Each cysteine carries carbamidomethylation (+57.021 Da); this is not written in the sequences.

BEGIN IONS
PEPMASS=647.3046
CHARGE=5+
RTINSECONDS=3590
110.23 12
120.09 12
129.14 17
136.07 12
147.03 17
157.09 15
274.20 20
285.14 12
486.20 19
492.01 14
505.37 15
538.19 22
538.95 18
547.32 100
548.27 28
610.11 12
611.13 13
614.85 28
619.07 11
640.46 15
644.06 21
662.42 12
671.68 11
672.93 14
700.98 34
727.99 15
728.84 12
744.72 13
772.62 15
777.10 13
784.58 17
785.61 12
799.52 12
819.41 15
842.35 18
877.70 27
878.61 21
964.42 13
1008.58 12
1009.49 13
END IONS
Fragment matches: y4 (547.32), y4^2+ (274.20), y5 +D (662.42), y10^2+ (614.85), y1-H2O (157.09), y17^3+ or y11^2+ (671.68), H immonium (110.23), F immonium (120.09), Y immonium (136.07), y4 isotope (548.27)
Potential peptides:
- KEGREYDVDEHDGTLFIHTNDVDPQFR	0.90
Modified residues: none
Elemental formula: C140H206N40O49
Theoretical neutral mass: 3231.4857 Da
Mass error: +0.3 ppm
Share of listed intensity explained: 34%
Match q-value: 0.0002
Residues the ladder does not order: K1-I17, H18-V22, P24-R27

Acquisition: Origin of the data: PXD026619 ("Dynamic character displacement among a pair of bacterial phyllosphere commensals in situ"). Species in the dataset: Rhizobium sp. Leaf68 and Sphingomonas sp. Leaf257. enzyme=trypsin. Fragmentation by HCD; spectra measured on Orbitrap Fusion. Low-resolution MS/MS; allow 0.5 m/z on fragment masses.